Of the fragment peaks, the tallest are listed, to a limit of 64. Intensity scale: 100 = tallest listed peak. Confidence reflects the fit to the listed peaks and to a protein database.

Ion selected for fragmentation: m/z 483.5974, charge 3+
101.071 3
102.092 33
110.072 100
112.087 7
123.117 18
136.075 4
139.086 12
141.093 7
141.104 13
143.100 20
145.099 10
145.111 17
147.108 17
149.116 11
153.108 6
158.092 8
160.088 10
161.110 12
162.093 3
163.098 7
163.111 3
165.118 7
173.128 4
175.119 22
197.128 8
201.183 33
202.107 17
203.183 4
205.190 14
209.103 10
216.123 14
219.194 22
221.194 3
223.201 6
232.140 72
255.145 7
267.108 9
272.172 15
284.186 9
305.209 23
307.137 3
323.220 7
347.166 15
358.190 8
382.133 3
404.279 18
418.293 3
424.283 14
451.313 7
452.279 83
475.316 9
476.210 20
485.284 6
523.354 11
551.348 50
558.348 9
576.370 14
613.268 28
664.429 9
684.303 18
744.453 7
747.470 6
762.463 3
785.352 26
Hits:
#1 (+304.21)-FVITAHEDGR - 0.99
Molecular formula: C57[13C]7H101N18[15N]O19
Protein match: Fascin (A0A3Q1GQQ5)
Organism: Acanthochromis polyacanthus
Interpreted peaks:
101.071 3 n/a
102.092 33 n/a
110.072 100 Imm-H
112.087 7 Imm-R-NH3
123.117 18 n/a
136.075 4 n/a
139.086 12 n/a
141.093 7 n/a
141.104 13 n/a
143.100 20 n/a
145.099 10 n/a
145.111 17 n/a
147.108 17 n/a
149.116 11 n/a
153.108 6 n/a
158.092 8 y1-NH3
160.088 10 n/a
161.110 12 n/a
162.093 3 n/a
163.098 7 n/a
163.111 3 n/a
165.118 7 n/a
173.128 4 n/a
175.119 22 y1
197.128 8 n/a
201.183 33 n/a
202.107 17 n/a
203.183 4 n/a
205.190 14 n/a
209.103 10 internal AH
216.123 14 n/a
219.194 22 n/a
221.194 3 n/a
223.201 6 n/a
232.140 72 y2
255.145 7 n/a
267.108 9 internal HE
272.172 15 n/a
284.186 9 n/a
305.209 23 tag ion
307.137 3 y5++
323.220 7 n/a
347.166 15 y3
358.190 8 n/a
382.133 3 internal HED
404.279 18 n/a
418.293 3 n/a
424.283 14 a1
451.313 7 n/a
452.279 83 b1
475.316 9 n/a
476.210 20 y4
485.284 6 n/a
523.354 11 a2
551.348 50 b2
558.348 9 n/a
576.370 14 n/a
613.268 28 y5
664.429 9 b3
684.303 18 y6
744.453 7 n/a
747.470 6 b4-H2O
762.463 3 n/a
785.352 26 y7

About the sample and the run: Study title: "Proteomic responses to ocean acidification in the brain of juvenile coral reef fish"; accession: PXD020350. Material from Acanthochromis polyacanthus was analysed. Sample details: material: whole brain; time: juvenile, 5 weeks old; extract: protein, tryptic peptides, SCX fractionated; mixed channels: control and elevated CO2 (short-term, long-term, inter-generational) for sensitive and tolerant parental phenotypes. Digest: trypsin. The instrument used was Q Exactive HF.